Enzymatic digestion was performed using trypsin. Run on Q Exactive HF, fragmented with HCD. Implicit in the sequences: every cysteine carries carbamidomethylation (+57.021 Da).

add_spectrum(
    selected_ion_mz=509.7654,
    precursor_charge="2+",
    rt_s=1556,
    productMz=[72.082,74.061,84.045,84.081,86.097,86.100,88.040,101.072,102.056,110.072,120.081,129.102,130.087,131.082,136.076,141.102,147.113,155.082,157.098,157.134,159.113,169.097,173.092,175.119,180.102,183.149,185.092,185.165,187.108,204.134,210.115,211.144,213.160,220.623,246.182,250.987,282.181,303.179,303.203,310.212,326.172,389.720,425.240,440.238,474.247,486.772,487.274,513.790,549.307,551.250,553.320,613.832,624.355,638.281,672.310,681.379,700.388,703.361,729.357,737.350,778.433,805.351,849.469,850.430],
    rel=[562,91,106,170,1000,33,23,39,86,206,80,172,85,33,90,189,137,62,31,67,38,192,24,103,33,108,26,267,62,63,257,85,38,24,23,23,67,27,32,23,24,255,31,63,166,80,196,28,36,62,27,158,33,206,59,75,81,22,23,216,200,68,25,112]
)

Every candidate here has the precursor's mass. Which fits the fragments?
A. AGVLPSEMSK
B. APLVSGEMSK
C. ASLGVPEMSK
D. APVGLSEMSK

Option B. Matched b and y fragment ions: 2 for A, 8 for B, 2 for C and 4 for D.

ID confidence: 0.99
Ions assigned: immonium V (72.082), immonium E-H2O (84.045), immonium K-NH3 (84.081), immonium L/I (86.097), immonium E (102.056), y1-H2O (129.102), y1-NH3 (130.087), a2 (141.102), y1 (147.113), int VS-CO (159.113), b2 (169.097), int PL-CO (183.149), int LV-CO (185.165), int VS (187.108), int PL (211.144), int LV (213.160), b3 (282.181), int PLV (310.212), y9++ (474.247), y5 (551.250), y6 (638.281), y7 (737.350), y8 (850.430)
Further peaks fit a co-eluting peptide: QTLM(+15.99)SVAPGALHQR, 3+, precursor 508.94. Ions: y1 (175.119), y2 (303.179), y3 (440.238), y4 (553.320), y5 (624.355), y6 (681.379), y7 (778.433), y8 (849.469)